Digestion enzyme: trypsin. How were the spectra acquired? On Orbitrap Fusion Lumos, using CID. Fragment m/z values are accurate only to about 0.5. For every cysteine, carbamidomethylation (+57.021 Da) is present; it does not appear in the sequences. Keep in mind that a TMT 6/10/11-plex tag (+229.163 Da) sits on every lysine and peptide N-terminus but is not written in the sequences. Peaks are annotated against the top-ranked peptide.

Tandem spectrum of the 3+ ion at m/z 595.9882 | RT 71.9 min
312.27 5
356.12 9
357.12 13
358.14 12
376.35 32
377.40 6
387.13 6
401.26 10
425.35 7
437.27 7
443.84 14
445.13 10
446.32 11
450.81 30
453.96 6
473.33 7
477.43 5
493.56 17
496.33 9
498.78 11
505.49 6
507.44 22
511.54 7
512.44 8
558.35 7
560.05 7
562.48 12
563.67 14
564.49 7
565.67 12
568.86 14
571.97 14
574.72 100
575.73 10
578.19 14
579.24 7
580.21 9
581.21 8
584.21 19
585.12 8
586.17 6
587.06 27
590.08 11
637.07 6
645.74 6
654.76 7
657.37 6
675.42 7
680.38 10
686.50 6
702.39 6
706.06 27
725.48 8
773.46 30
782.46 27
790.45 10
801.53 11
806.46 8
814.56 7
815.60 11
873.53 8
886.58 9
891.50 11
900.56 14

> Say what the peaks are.
312.27 = y2 +HR, 425.35 = y3 +L, 496.33 = y4 +A, 725.48 = y6 +QT, 782.46 = y7 +G, 498.78 = y9(2+) +TL, 562.48 = b3 +M[Oxidation]NA, 675.42 = b4 +L, 790.45 = b5 +D, 891.50 = b6 +T, 806.46 = b13(2+), 473.33 = b2-H2O, 657.37 = b4-H2O, 773.46 = b5-NH3, 873.53 = b6-H2O, 590.08 = parent-H2O(3+)

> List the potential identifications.
  M[Oxidation]NALDTLGQTALHR (99%)